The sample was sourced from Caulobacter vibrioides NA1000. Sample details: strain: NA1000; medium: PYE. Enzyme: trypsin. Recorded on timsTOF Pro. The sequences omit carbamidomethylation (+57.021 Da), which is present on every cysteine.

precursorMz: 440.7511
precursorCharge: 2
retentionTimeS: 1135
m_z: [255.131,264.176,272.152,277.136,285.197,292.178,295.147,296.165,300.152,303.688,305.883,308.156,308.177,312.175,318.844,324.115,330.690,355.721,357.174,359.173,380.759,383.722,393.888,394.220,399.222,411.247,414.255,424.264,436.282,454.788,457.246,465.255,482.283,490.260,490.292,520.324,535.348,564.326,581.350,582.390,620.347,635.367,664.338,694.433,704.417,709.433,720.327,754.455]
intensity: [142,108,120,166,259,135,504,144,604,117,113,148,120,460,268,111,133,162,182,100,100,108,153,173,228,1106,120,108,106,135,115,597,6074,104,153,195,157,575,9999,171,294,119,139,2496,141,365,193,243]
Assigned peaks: 581.350 -> y5; 482.283 -> y4; 694.433 -> y6; 411.247 -> y3; 300.152 -> b3; 465.255 -> y4-NH3; 564.326 -> y5-NH3; 295.147 -> y2-NH3; 312.175 -> y2; 399.222 -> b4; 394.220 -> y3-NH3
Hits:
* DAIVAVHR (firm)
Modifications: none
Chemical formula: C38H65N13O11
Monoisotopic mass: 879.4926 Da
Error: -5.7 ppm
Matched intensity: 80%
Backbone bonds with an ion: 5 of 7
Measured neutral mass: 879.488 Da
Residues whose order the peaks leave open: D1-A2, H7-R8